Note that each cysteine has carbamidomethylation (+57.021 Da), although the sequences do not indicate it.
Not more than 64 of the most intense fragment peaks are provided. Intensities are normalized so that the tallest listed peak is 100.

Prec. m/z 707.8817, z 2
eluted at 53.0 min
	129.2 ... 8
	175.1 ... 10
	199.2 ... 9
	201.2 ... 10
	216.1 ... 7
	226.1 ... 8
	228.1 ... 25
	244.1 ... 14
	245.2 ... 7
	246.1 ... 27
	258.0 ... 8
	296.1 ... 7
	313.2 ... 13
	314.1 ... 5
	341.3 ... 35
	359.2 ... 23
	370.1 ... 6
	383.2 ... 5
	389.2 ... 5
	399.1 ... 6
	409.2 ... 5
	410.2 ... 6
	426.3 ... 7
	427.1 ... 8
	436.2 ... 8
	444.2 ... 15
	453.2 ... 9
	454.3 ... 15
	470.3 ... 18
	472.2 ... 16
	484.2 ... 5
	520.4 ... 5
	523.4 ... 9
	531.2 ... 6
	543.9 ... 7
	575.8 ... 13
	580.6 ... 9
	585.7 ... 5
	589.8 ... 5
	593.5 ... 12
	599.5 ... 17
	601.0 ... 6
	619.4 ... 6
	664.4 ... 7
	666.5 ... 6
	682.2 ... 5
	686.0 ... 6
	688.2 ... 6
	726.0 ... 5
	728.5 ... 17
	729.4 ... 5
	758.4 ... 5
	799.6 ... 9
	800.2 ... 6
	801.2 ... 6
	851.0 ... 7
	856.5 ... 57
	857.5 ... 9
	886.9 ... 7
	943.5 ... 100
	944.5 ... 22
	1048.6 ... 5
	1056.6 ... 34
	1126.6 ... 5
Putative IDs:
* TGSLLSGAEEPVVR (99%)
Mods: none
Molecular formula: C60H103N17O22
Monoisotopic mass: 1413.7464 Da
Share of listed intensity explained: 60%
Measured neutral mass: 1413.749 Da
Interpreted peaks: y1+ = 175.1, y4+ = 470.3, y5+ = 599.5, y6+ = 728.5, y7+ = 799.6, y8+ = 856.5, y9+ = 943.5, y10+ = 1056.6, b3+ = 246.1, b4+ = 359.2, b5+ = 472.2, y4-NH3+ = 453.2, b3-H2O+ = 228.1, b4-H2O+ = 341.3, b5-H2O+ = 454.3, a5+ = 444.2, a6+ = 531.2, y6+ isotope = 729.4, y8+ isotope = 857.5, y9+ isotope = 944.5

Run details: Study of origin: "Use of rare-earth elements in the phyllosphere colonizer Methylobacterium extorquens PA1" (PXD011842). Material from Methylorubrum extorquens PA1 was analysed. The sample: strain: PA1; material: bacterial cells. Protein digestion was performed with trypsin. The spectra come from Orbitrap Fusion, and fragmentation was by HCD. Expect fragment mass errors of up to 0.5 m/z.